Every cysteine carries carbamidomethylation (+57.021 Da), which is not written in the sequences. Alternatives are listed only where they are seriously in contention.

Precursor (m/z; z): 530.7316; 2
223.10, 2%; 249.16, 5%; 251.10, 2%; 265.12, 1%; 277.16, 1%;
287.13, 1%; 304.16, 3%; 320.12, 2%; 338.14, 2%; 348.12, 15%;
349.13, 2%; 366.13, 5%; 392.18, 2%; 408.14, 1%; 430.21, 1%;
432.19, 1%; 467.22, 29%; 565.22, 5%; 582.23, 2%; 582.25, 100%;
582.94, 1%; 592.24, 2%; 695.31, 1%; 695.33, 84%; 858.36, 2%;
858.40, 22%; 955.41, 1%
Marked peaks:
internal-SY	251.10
y2-NH3	287.13
y2	304.16
a3	338.14
b3-H2O	348.12
b3	366.13
internal-YID	392.18
internal-DYE	408.14
y3	467.22
y4-NH3	565.22
y4	582.25
y5	695.33
y6	858.40
Best candidate: DSYIDYER (confidence 0.99)
Modified residues: none
Calculated monoisotopic mass: 1059.4509 Da
Precursor error: -2.1 ppm
Intensity explained: 91%
Bonds covered: 5 of 7
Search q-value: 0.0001
Protein: Vacuolar transporter chaperone 3 complex subunit 3 (VTC3, Q02725)
Organism: Saccharomyces cerevisiae
Measured neutral mass: 1059.449 Da

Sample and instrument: The sample analysed here came from Saccharomyces cerevisiae. Vacuoles were isolated from wild-type and vps35 deletion Saccharomyces cerevisiae grown to stationary phase and analysed by label-free proteomics. The aim was to identify retromer cargoes that accumulate in vacuoles when the retromer subunit Vps35 is missing. Isolated vacuoles digested with the iST kit; label-free DDA-PASEF on a timsTOF Pro; searched against UniProt yeast with PEAKS Studio X at 1% FDR. Experimental condition: strain: BY4741; material: isolated vacuoles; genotype: vps35 deletion; time: stationary phase. Digest: trypsin. Which instrument? timsTOF Pro.